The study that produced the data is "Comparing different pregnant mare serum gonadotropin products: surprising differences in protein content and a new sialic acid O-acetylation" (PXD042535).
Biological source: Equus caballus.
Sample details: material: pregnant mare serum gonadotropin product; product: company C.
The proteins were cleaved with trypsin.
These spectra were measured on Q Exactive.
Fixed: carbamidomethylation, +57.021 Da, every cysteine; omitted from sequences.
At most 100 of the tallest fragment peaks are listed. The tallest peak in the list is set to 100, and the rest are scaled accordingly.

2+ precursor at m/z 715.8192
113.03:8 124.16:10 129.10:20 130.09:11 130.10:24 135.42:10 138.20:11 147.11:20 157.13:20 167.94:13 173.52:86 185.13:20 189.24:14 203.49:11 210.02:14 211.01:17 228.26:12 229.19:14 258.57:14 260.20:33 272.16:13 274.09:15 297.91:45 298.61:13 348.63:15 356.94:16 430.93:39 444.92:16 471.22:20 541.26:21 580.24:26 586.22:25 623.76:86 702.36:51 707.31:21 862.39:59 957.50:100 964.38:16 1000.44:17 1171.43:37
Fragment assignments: y1-H2O (129.10), y1-NH3 (130.09), y1 (147.11), a2 (157.13), b2 (185.13), y2 (260.20), b3 (272.16), y9^2+ (580.24), b10^2+ (586.22), y10^2+ (623.76), y6 (702.36), precursor-NH3^2+ (707.31), y7 (862.39), b10 (1171.43)
Proposed peptides:
  ALSCHCGPCQIK, 99%
Elemental formula: C57H95N19O18S3 | Calculated mass: 1429.6265 Da | Matched intensity: 43% | Measured neutral mass: 1429.624 Da | Peptide ends: one end was not made by the enzyme